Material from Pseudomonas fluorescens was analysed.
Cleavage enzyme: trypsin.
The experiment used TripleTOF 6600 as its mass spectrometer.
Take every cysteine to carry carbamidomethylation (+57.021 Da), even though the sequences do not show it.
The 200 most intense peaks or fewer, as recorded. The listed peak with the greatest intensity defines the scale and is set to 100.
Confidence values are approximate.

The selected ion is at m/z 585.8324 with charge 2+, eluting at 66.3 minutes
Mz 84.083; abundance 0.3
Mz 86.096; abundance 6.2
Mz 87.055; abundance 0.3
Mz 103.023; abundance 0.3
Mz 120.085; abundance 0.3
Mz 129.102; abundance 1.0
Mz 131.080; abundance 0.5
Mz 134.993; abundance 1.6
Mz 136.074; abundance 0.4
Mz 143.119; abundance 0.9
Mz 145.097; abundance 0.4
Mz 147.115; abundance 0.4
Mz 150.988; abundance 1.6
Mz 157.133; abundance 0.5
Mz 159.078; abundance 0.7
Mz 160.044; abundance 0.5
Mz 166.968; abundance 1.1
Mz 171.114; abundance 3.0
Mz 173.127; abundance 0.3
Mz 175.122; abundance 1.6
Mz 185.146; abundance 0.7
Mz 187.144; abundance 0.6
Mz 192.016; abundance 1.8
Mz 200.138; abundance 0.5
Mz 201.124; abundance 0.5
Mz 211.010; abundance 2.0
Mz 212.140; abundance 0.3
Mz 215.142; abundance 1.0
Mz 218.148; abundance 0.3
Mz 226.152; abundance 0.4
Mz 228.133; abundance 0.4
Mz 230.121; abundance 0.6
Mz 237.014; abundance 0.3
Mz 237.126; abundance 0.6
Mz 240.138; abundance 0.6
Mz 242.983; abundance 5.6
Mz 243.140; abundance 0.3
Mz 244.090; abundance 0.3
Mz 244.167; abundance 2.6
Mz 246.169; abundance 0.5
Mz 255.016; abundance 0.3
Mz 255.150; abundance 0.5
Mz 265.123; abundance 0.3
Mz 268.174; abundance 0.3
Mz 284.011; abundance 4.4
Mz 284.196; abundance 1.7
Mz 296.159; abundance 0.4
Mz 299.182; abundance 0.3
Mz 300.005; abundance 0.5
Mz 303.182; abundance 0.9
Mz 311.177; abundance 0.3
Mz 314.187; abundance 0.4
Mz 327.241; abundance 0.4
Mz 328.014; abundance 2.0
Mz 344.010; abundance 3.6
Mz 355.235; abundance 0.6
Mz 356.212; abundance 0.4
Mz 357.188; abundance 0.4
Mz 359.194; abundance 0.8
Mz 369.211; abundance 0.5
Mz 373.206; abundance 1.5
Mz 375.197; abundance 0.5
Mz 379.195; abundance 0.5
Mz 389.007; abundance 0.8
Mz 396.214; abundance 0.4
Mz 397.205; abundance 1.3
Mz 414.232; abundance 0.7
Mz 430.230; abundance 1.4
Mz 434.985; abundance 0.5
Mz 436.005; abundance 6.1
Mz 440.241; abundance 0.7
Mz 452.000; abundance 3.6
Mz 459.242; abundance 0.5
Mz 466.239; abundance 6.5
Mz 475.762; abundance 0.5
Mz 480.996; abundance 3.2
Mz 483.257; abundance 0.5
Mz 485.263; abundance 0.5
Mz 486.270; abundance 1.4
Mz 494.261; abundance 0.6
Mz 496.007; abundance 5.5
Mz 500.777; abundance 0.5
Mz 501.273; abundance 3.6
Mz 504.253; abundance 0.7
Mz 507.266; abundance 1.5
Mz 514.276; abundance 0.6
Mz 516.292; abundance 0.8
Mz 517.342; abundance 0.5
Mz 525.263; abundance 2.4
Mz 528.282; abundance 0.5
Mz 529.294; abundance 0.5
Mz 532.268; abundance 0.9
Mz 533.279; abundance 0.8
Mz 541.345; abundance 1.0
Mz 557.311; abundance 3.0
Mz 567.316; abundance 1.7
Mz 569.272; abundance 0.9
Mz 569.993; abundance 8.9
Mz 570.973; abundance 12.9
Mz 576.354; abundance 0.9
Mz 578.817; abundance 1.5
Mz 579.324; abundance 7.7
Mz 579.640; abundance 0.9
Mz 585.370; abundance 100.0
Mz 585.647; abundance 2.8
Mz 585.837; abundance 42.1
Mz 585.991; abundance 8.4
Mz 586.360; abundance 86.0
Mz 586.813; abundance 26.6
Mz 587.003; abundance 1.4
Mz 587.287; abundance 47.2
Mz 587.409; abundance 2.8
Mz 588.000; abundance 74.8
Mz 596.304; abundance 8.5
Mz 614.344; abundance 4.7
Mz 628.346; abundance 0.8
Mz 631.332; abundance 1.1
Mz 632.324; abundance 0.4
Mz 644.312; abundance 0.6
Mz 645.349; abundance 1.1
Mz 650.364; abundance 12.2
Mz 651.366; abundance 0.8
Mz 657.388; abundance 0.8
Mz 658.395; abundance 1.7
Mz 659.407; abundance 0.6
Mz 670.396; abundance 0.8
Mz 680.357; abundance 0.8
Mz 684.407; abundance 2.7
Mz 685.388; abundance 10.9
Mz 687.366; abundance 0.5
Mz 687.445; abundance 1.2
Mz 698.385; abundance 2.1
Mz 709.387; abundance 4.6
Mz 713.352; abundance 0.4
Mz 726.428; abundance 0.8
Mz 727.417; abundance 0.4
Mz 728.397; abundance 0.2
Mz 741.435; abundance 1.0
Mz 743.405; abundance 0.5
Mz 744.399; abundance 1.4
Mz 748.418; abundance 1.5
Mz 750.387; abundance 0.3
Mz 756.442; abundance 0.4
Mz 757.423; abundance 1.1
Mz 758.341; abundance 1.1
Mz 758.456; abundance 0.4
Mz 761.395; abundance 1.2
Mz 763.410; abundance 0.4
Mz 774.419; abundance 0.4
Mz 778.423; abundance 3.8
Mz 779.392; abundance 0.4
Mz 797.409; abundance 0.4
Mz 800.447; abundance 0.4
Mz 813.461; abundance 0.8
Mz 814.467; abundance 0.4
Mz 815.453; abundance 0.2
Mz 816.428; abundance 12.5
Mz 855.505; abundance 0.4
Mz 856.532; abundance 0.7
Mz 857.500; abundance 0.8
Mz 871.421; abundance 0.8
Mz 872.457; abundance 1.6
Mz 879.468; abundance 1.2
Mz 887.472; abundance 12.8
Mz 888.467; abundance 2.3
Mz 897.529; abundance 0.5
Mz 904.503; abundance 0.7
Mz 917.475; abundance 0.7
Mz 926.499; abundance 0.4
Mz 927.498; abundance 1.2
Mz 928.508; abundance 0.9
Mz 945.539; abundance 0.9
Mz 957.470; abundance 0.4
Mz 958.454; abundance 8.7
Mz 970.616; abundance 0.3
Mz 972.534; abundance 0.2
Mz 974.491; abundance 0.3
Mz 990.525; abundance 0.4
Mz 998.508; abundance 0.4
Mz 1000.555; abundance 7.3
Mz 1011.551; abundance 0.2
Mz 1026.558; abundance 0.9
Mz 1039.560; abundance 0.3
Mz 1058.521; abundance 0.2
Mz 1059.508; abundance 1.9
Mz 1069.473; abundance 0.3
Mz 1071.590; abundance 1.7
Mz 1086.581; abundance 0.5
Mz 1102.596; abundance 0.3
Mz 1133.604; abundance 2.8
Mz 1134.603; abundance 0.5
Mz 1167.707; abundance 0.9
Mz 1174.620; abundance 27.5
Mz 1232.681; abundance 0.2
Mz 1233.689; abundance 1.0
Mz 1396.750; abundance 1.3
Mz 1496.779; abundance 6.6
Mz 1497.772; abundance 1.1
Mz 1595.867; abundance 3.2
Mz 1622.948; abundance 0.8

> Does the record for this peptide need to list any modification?
None to report.

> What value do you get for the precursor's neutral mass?
The neutral mass is 1169.650 Da, from (m/z − 1.00728) × 2.

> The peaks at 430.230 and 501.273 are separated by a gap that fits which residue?
The interval measures 71.043 and matches alanine (A), residue mass 71.037.

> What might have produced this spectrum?
VAIAMAIAGEPK
How sure: confident
Other candidates: -

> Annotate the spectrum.
86.10 L/I immonium | 129.10 y1-18 | 143.12 a2 | 147.12 y1 | 171.11 b2 | 244.17 y2 | 284.20 b3 | 327.24 a4 | 355.24 b4 | 373.21 y3 | 430.23 y4 | 483.26 y5-18 | 486.27 b5 | 500.78 y10(2+) | 501.27 y5 | 557.31 b6 | 614.34 y6 | 670.40 b7 | 685.39 y7 | 741.44 b8 | 816.43 y8 | 887.47 y9 | 888.47 y9+i | 927.50 b10 | 928.51 b10+i | 1000.56 y10 | 1071.59 y11
Likely co-fragmented peptide: LTSIDDFYAK, charge 2, m/z 586.79; its peaks: 215.14 b2 | 528.28 y4 | 758.34 y6 | 871.42 y7 | 958.45 y8 | 1059.51 y9